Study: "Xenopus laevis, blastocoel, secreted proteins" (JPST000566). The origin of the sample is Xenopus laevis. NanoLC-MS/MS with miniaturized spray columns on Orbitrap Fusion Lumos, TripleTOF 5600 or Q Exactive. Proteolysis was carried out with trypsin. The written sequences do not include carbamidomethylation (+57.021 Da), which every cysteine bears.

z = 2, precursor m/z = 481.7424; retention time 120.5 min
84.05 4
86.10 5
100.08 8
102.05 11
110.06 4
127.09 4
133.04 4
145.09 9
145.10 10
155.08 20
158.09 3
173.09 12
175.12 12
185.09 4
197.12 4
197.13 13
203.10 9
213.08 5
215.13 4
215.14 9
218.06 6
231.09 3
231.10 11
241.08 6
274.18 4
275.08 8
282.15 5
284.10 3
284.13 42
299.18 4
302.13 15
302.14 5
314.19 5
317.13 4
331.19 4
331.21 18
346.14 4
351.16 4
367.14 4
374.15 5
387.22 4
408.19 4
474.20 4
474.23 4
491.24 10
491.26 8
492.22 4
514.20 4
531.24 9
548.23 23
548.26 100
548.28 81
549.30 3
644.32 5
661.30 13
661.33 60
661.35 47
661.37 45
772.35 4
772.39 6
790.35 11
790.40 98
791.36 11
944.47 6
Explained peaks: y1 175.12; y2 274.18; y3 331.21; y4 491.24; y5 548.26; y6 661.35; y7 790.40; b2 173.09; b3 302.13; y1-NH3 158.09; y3-NH3 314.19; y4-NH3 474.20; y5-NH3 531.24; y6-NH3 644.32; y7-H2O 772.39; b2-H2O 155.08; b3-H2O 284.13; a2 145.09; internal GC 218.06; internal GCG 275.08; internal CGV 317.13; internal GCGV 374.15; imm. E-H2O 84.05; imm. L/I 86.10; imm. E 102.05; imm. C(cam) 133.04
Leading candidate: ATEIGCGVR
Certainty: secure, 99%
Next best: none
Modifications: only the fixed ones
Matched intensity: 53%
Bond coverage: 7 of 8
Order not fixed by the main ion series: A1-T2